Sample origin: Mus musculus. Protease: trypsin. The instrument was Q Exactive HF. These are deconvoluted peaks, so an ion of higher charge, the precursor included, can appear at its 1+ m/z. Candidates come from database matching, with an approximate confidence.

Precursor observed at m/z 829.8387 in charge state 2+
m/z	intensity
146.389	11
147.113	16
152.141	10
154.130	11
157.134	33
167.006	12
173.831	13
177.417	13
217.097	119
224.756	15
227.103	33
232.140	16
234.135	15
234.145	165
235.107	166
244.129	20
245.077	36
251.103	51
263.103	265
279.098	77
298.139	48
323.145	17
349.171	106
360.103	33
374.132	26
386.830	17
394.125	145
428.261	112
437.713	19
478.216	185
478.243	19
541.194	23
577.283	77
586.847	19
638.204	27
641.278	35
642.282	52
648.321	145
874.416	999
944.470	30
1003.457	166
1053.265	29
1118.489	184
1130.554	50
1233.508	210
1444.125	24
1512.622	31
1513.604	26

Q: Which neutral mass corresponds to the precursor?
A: Take the m/z, subtract 1.00728, multiply what remains by 2, and you get 1657.663 Da.

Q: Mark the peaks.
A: 147.11: y1+, 227.10: int EP, 234.15: y2+, 235.11: a2+, 245.08: int DE, 251.10: int DY-CO, 263.10: b2+, 279.10: int DY, 298.14: int PEA, 349.17: y3+, 360.10: int DDE, 394.13: int DYD, 437.71: y8++, 478.22: y4+, 541.19: b4+, 577.28: y5+, 638.20: b5-H2O+, 641.28: int PEAVED, 648.32: y6+, 874.42: y8+, 1003.46: y9+, 1118.49: y10+, 1233.51: y11+

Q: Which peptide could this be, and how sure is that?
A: FDYDDEPEAVEDSK - near certain, 99%